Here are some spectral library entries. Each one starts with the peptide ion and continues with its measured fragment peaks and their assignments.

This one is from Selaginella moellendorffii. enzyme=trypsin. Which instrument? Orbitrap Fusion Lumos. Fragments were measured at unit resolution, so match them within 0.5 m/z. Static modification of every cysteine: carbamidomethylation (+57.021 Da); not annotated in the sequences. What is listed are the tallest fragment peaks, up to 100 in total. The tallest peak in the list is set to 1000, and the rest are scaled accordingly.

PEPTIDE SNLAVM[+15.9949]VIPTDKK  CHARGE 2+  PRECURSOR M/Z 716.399
315.24;41 [b3]
372.30;87 [y3-H2O]
386.27;58 [b4]
442.32;49
443.29;29
468.43;35 [b5-NH3]
471.46;29
485.42;44 [b5]
528.15;35
558.80;27
559.53;77
570.45;59 [y5-H2O]
571.42;44
588.50;447 [y5]
589.52;99 [y5 iso1]
596.21;33
615.98;113 [y11²⁺]
625.40;31
626.90;37
646.55;36
647.78;28
650.47;112
651.98;38
654.75;35
662.20;45
664.49;34
667.27;48
670.51;47
671.60;82
672.82;65
673.72;68
675.56;82
676.58;136
677.42;30
680.31;34
680.93;33
684.66;462
685.90;163
687.16;32
690.30;72
692.54;54
693.85;129
694.85;81
695.71;135
696.57;47
697.65;69
698.59;1000
699.63;144
700.45;77
701.59;205 [y6]
702.70;75 [y6 iso1]
703.76;99
704.70;77
706.19;83
707.31;338 [p-H2O²⁺]
708.05;138
710.12;31
731.40;49
743.50;73
762.41;44
763.65;27
765.26;31
766.26;32
774.15;27
780.61;30
781.94;29
789.69;46
800.74;74
801.59;61
809.66;55
827.65;125 [b8-NH3]
828.63;32 [b8-NH3 iso1]
830.63;29
831.44;47
844.69;132 [b8]
845.80;47 [b8 iso1]
883.74;99
885.55;36
902.78;29
911.44;70
947.70;233 [y8]
948.48;91
950.22;29
957.77;35
966.52;29
1021.92;42
1026.51;107
1044.60;202
1045.75;45
1046.78;146 [y9]
1047.87;48 [y9 iso1]
1060.68;31
1075.87;28
1117.89;51
1157.81;59 [b11]
1172.18;75
1172.80;80
1189.75;30
1209.79;29
1284.98;37
Estimated probability: 99%

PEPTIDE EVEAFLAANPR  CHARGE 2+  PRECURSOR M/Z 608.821
272.20;232 [y2]
277.17;42
340.32;34 [b3-H2O]
345.27;33
358.27;101 [b3]
373.29;36
376.20;113
386.31;507 [y3]
387.30;72 [y3 iso1]
404.32;58
411.30;108 [b4-H2O]
429.33;93 [b4]
447.46;37
457.33;573 [y4]
458.30;134 [y4 iso1]
468.34;59
475.42;213
476.34;37
486.50;117
487.37;37
495.02;29
519.26;198
527.62;29
528.43;544 [y5]
529.45;126 [y5 iso1]
530.41;30
548.47;39
558.32;173 [b5-H2O]
559.33;84 [b5-H2O iso1]
572.06;48
573.55;43
576.37;153 [b5]
577.56;90
581.63;74
586.36;49
587.54;31
589.64;34
590.65;106
591.48;72
593.66;50
596.99;47
597.68;40
598.70;61
599.70;481 [p-H2O²⁺]
600.53;216
618.49;284
619.55;91
620.49;36
641.58;422 [y6]
642.55;106 [y6 iso1]
661.57;34
671.50;176 [b6-H2O]
672.43;68 [b6-H2O iso1]
689.47;251 [b6]
690.52;71 [b6 iso1]
698.55;162
699.52;42
711.41;37
715.92;61
716.78;61
717.55;30
718.51;29
731.57;292
732.60;97
733.61;60
735.81;40
742.52;1000 [b7-H2O]
743.54;350 [b7-H2O iso1]
744.74;31
760.53;366 [b7]
761.61;112 [b7 iso1]
764.92;34
773.74;235
774.69;70
788.60;195 [y7]
789.58;96 [y7 iso1]
813.58;208 [b8-H2O]
814.58;78 [b8-H2O iso1]
831.59;512 [b8]
832.65;186 [b8 iso1]
841.69;104
842.51;58
844.68;201
845.67;78
859.69;117 [y8]
860.69;34 [y8 iso1]
914.72;34
927.62;35 [b9-H2O]
928.66;56 [b9-NH3]
940.71;51
944.99;31
945.67;325 [b9]
946.67;142 [b9 iso1]
967.85;45
985.80;62
988.73;103 [y9]
989.79;57 [y9 iso1]
1002.75;38
1017.71;66
1042.76;40 [b10]
Estimated probability: 99%

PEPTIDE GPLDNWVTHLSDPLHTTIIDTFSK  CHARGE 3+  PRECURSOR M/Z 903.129
374.28;110
379.43;138
445.57;116
568.57;124
573.18;255
585.51;147
605.26;144
658.62;126
678.51;337
687.28;457 [y12²⁺]
700.67;135
710.57;156
711.92;123
744.53;205 [y13²⁺]
758.57;117
764.91;138
765.68;139
770.66;106
790.38;151
804.42;162
814.41;254
816.91;294
821.81;162
829.42;367
830.41;164
835.47;111
842.40;270
843.35;133
844.02;114
859.59;222
860.29;145
867.16;122
868.17;169
869.00;118
870.07;122
874.50;242
876.68;331
877.85;111
880.49;328
881.50;381
882.54;403
883.78;194
884.65;150
885.54;1000
886.39;385
887.41;122
888.20;276
889.20;226
890.14;240
891.37;408
892.07;266
893.17;344
924.73;155
943.64;198
951.65;182
956.21;332
958.91;131
963.79;106 [y17²⁺]
1006.68;115
1012.12;125
1013.46;151
1017.00;161
1025.71;207 [y9]
1026.70;302
1027.67;168
1028.76;127
1048.80;306
1049.71;233
1056.32;141 [b19²⁺]
1070.60;125
1097.01;198
1098.81;323
1105.68;492
1106.86;552
1107.78;154
1113.71;125 [b20²⁺]
1115.76;107
1122.67;201
1127.00;109
1131.27;166
1133.93;121
1142.23;169
1147.85;208
1167.40;112
1205.92;167
1220.92;310 [y21²⁺]
1221.80;618
1222.97;181
1224.03;241
1238.31;191
1267.58;122
1316.99;157
1327.90;159
1333.39;137
1335.88;491
1336.92;175
1405.82;126
1409.09;305
1425.88;115
1428.19;115
Estimated probability: 99%

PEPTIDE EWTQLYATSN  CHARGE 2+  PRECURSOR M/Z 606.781
220.20;66 [y2]
321.22;76 [y3]
355.72;22
356.45;48
374.41;44
391.20;35
392.22;509 [y4]
393.28;102 [y4 iso1]
447.39;26
462.20;31
473.29;29
486.86;86
489.31;26
490.75;28
497.75;125
498.65;29
512.20;52
513.44;28
526.34;25
527.55;30
528.97;38
532.13;54
545.57;27
547.96;23
555.46;251 [y5]
556.51;98 [y5 iso1]
557.34;20
563.20;28
565.24;24
572.50;100
575.70;21
576.73;31
577.54;33
579.87;32
584.22;24
585.74;149
587.56;62
588.77;118
589.55;272
590.57;72
591.50;33
593.75;24
595.49;69
596.49;63
597.84;281 [p-H2O²⁺]
598.67;348
600.66;37
601.64;54
623.22;27
629.52;22
640.41;35 [b5-H2O]
641.49;21
644.57;26
658.47;253 [b5]
659.45;91 [b5 iso1]
663.02;33
668.49;60 [y6]
669.63;31 [y6 iso1]
672.13;20
680.75;31
681.67;29
706.42;30
721.44;21
737.74;38
738.48;25
739.31;21
743.49;28
745.49;46
757.42;22
759.78;32
768.35;33
776.49;42
788.46;27
796.11;72
803.69;70
804.62;51
805.63;23
811.27;26
813.61;37
814.76;30
821.59;1000 [b6]
822.55;584 [b6 iso1]
823.54;160
829.84;22
874.58;23 [b7-H2O]
875.59;24 [b7-NH3]
881.75;37
892.60;170 [b7]
893.57;135
894.52;39
895.90;22
975.25;25
984.79;25
985.70;36
993.72;101 [b8]
994.71;96
995.76;28
1080.71;72 [b9]
1081.74;67
1082.81;27
Estimated probability: 99%